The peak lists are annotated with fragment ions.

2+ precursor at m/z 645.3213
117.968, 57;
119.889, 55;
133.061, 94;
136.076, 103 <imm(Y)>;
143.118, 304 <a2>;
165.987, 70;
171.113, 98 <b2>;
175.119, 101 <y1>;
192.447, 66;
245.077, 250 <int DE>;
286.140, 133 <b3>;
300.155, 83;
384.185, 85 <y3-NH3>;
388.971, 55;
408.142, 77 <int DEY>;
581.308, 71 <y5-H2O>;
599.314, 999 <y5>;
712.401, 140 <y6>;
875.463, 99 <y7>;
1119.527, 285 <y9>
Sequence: AVDEYIPTPER
Match probability: 99%
Alternatives: none in contention
Elemental formula: C57H88N14O20 | Theoretical neutral mass: 1288.6299 Da | Precursor error: -1.5 ppm | Matched intensity: 85% | Cleavages seen: 6 of 10 | Source protein: Elongation factor Tu (tuf, A0A1Y0X6W7) | Location: 196-206 | Order not fixed by the main ion series: A1-V2, P7-E10

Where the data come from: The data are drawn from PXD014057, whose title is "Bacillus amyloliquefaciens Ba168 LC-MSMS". Derived from Bacillus amyloliquefaciens. Experimental condition: strain: Ba168 (CGMCC 6462); material: culture supernatant proteins; medium: inorganic nitrogen medium (glucose, ammonium sulfate); time: 72 h; extract: ammonium sulfate precipitate, tryptic digest. Digestion enzyme: trypsin. The experiment used Q Exactive as its mass spectrometer.